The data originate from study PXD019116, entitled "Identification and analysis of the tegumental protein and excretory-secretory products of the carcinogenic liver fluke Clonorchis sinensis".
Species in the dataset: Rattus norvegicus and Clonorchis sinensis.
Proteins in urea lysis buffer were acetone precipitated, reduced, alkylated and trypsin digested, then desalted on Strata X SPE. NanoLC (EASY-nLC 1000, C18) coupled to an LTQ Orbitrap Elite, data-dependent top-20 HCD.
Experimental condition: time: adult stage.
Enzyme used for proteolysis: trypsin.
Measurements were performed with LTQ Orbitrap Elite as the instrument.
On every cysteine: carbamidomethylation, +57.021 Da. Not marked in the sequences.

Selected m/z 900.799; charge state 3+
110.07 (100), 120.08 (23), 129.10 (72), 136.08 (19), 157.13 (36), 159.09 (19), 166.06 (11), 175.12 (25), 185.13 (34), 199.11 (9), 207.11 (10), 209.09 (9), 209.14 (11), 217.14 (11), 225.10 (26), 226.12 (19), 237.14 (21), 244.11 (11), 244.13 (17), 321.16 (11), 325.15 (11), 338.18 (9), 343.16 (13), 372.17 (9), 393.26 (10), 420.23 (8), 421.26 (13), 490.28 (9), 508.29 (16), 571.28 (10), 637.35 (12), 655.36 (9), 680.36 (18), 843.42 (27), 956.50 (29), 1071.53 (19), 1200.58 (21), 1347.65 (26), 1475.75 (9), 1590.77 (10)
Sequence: AIVHSFPTGSIDKFEDIYGWVYR
ID confidence: very strong
Mods: none; Chemical formula: C128H182N30O35; Bonds covered: 14 of 22; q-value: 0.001
Fragment annotation: 110.07 -> imm H; 157.13 -> a2; 185.13 -> b2; 956.50 -> y7; 843.42 -> y6; 225.10 -> HS internal; 1347.65 -> y10; 175.12 -> y1; 120.08 -> imm F; 1200.58 -> y9; 237.14 -> VH internal; 1071.53 -> y8; 159.09 -> imm W; 136.08 -> imm Y; 680.36 -> y5; 244.13 -> DK internal; 508.29 -> b5; 343.16 -> PTGS internal; 421.26 -> b4; 637.35 -> b6-H2O; 209.14 -> VH-CO internal; 321.16 -> y2-NH3; 244.11 -> GW internal; 393.26 -> a4; 1590.77 -> y12; 571.28 -> PTGSID internal; 338.18 -> y2; 490.28 -> b5-H2O; 372.17 -> HSF internal; 199.11 -> PT internal; 1475.75 -> y11; 655.36 -> b6; 420.23 -> y3-NH3